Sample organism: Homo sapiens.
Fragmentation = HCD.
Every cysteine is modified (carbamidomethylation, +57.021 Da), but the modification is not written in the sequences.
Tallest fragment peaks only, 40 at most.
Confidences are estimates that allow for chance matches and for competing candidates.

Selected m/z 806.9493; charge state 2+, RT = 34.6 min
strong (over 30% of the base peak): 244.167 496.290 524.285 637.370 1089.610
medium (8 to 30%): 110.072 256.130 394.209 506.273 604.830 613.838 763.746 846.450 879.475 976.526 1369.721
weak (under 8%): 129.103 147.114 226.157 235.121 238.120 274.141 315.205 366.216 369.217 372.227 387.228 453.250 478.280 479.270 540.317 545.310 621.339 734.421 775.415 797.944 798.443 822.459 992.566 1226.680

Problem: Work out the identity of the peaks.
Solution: y1 +K (147.114), y2 +P (244.167), y3 +A (315.205), y4 +G (372.227), y6 +PA (540.317), y7 +P (637.370), y9 +GQ (822.459), y10 +G (879.475), y11 +L (992.566), y12 +P (1089.610), y12^2 (545.310), y13 +H (1226.680), y13^2 (613.838), b3 +ATT (274.141), b4 +L (387.228), b5 +H (524.285), b6 +P (621.339), b7 +L (734.421), b10 +GGQ (976.526), b15 (1369.721), y1-18 (129.103), y2-18 (226.157), b3-18 (256.130), b4-18 (369.217), b5-18 (506.273), a5 (496.290), precursor-18^2 (797.944), precursor-17^2 (798.443), HP internal (235.121), QPPA internal (394.209), TTLH internal (453.250), imm(H) (110.072)

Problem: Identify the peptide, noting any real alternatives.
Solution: ATTLHPLGGQPPAGAPK - 0.99